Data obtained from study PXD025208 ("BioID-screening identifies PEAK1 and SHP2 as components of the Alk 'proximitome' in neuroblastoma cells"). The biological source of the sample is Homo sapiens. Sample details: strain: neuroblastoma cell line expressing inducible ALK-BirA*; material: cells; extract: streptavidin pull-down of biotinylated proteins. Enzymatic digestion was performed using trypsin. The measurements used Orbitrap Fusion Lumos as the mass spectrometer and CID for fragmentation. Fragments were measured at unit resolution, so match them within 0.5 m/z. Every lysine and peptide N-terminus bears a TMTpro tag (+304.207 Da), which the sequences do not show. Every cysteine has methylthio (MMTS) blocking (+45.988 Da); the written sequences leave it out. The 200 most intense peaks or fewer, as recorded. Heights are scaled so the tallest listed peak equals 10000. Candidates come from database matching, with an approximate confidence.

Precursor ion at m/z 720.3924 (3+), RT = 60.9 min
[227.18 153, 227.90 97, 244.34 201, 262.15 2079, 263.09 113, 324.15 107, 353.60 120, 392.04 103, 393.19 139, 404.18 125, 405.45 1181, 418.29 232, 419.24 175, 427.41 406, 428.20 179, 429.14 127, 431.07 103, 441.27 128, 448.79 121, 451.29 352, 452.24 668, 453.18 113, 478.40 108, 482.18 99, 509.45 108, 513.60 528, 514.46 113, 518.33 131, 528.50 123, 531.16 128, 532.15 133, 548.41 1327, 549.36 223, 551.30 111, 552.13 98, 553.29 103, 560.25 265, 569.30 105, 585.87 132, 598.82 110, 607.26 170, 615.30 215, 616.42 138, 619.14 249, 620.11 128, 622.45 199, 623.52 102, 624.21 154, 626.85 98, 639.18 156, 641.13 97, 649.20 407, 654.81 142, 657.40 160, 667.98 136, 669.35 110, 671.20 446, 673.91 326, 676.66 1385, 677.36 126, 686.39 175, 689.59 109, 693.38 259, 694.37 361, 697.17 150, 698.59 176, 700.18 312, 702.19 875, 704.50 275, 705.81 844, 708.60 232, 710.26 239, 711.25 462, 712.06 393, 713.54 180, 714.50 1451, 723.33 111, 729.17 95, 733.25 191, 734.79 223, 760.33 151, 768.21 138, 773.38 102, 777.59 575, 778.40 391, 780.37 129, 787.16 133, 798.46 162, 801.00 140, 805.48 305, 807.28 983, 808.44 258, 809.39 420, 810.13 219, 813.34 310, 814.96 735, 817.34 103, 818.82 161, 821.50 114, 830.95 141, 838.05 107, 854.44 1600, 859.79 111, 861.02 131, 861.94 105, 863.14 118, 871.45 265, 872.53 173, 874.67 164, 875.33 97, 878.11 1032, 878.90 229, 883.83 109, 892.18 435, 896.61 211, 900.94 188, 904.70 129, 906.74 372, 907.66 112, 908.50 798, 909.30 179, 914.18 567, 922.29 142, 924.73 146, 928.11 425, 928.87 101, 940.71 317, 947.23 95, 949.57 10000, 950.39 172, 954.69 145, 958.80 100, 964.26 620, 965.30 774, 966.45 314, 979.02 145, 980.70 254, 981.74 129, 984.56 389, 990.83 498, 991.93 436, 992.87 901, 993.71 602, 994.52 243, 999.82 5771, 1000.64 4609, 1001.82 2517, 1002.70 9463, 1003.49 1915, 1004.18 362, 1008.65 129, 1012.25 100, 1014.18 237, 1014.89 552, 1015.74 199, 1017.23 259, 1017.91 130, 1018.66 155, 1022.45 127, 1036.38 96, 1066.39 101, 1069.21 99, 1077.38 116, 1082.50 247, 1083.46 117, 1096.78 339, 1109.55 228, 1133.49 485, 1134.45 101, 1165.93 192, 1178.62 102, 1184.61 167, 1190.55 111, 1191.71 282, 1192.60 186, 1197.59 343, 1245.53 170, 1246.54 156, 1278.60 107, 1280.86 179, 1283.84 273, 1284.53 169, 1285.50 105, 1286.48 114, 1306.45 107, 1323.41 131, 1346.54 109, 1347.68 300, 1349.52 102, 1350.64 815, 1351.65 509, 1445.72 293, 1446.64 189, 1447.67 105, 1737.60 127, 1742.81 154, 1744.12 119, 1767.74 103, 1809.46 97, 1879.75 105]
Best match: FYVVTYTGDKDSR, probability 0.99
Chemical formula: C86[13C]14H153N19[15N]4O29; Calculated mass: 2158.1556 Da; Error: -0.1 ppm; Matched intensity: 23%; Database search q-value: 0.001; Taxon: Homo sapiens; Neutral mass: 2158.155 Da; Order not shown by the fragments: T5-Y6, T7-D9
Fragment assignments: 949.57 [b11(2+)]; 262.15 [y2]; 854.44 [y12(2+)]; 405.45 [y4(2+)]; 992.87 [b12(2+)]; 1350.64 [b9]; 452.24 [b1]; 1351.65 [b9+i]; 892.18 [b10(2+)]; 809.39 [y4]; 673.91 [y9(2+)]; 813.34 [b4]; 1445.72 [y10]; 1082.50 [y7]; 615.30 [b2]; 1446.64 [y10+i]; 1083.46 [y7+i]; 453.18 [b1+i]